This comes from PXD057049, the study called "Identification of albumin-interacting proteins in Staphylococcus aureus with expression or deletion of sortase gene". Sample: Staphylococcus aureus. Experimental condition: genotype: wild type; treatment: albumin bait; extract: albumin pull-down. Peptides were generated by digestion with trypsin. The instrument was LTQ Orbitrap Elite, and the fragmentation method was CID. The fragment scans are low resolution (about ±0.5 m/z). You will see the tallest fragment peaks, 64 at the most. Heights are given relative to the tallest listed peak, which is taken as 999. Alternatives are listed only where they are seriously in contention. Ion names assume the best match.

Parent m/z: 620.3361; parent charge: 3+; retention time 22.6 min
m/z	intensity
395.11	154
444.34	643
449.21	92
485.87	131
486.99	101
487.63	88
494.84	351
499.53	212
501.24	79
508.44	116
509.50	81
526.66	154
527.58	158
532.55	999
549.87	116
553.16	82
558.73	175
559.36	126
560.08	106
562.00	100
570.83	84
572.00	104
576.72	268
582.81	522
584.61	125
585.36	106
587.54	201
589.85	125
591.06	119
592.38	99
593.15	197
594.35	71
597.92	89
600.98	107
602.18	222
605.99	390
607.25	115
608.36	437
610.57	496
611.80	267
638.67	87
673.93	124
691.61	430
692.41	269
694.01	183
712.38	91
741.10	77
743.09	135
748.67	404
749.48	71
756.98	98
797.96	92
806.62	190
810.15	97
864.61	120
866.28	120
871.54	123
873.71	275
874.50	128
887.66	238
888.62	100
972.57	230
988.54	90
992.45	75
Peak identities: 444.34 -> y8 2+, 494.84 -> y9 2+, 532.55 -> y14 3+, 582.81 -> y15 3+, 691.61 -> y6, 748.67 -> y13 2+, 756.98 -> b13 2+, 806.62 -> b14 2+, 871.54 -> b7, 873.71 -> y15 2+, 887.66 -> y8, 888.62 -> y8 isotope, 972.57 -> b8, 988.54 -> y9
Assignment: LC[+47.9847]VLHEKTPVSEKVTK - 90%
PTMs: trioxidation on C2; Precursor error: -0.3 ppm; Bond coverage: 8 of 15; From protein: Albumin (ALB, P02769); Species: Bos taurus; Neutral mass: 1857.986 Da; Stretches of unproven order: L4-K7, P9-V10, S11-K13, T15-K16